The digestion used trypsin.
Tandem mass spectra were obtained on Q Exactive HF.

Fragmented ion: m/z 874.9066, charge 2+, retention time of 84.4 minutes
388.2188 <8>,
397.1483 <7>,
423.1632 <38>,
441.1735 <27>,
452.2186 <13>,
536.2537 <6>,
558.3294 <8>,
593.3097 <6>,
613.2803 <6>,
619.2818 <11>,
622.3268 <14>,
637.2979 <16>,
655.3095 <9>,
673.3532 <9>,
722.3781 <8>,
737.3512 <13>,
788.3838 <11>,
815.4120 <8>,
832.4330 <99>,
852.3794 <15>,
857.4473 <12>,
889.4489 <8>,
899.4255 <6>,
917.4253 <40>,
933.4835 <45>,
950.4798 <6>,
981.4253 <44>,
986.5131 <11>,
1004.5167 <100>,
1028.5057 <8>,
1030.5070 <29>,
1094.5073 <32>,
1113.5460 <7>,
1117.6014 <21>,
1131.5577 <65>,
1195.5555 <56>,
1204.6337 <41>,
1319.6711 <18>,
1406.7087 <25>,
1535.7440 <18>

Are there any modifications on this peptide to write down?
Yes. To report: cyclisation to pyroglutamate on the N-terminus and oxidation on M14.

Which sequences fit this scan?
* (-17.03)-QNNTLTIEDDGIGM(+15.99)TK (confidence 99%)

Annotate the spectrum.
1131.56: y11-CH4SO; 1195.56: y11; 981.43: y9; 917.43: y9-CH4SO; 423.16: b4-H2O; 1094.51: y10; 1030.51: y10-CH4SO; 441.17: b4; 637.30: b6-H2O; 852.38: y8; 622.33: y6; 452.22: y4; 737.35: y7; 788.38: y8-CH4SO; 655.31: b6; 673.35: y7-CH4SO; 558.33: y6-CH4SO; 388.22: y4-CH4SO; 536.25: b5-H2O

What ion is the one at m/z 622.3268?
m/z 622.3268 is labelled y6, which refers to the last 6 residues (GIGMTK), charge 1+.

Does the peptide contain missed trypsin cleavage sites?
It has none.

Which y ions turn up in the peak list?
y4, y6, y7, y8, y9, y10 and y11.

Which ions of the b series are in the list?
b4 and b6.